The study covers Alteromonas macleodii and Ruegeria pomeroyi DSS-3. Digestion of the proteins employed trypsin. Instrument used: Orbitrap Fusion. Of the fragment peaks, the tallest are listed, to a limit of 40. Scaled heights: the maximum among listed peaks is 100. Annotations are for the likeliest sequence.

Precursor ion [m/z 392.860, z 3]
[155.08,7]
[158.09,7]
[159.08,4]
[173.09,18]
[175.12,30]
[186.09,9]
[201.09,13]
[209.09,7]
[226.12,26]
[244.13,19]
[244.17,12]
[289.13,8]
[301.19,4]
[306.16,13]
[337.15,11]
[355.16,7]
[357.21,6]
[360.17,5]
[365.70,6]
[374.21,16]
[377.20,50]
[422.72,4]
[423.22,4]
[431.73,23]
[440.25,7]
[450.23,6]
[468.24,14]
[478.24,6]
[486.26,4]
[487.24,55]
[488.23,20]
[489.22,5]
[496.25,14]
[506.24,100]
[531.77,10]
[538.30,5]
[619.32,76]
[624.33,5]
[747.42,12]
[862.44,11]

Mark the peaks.
y1 175.12
y2 306.16
y3 377.20
y4 506.24
y5 619.32
y6 747.42
y6++ 374.21
y7 862.44
y7++ 431.73
y8++ 496.25
y9++ 531.77
b3 186.09
y2-NH3 289.13
y3-NH3 360.17
y6-NH3++ 365.70
y7-H2O++ 422.72
y8-H2O++ 487.24
a3 158.09
int AE-CO 173.09
int AE 201.09
int DK 244.13
int DKI 357.21
int EDKI 486.26

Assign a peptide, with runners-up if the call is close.
1. GGAEDKIEAMR (99%)

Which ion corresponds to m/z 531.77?
Ion: y9++. m/z: 531.77. Corresponds to the last 9 residues (AEDKIEAMR), charge 2+.

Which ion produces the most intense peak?
The signal at m/z 506.24 is annotated y4: the last 4 residues (EAMR), charge 1+.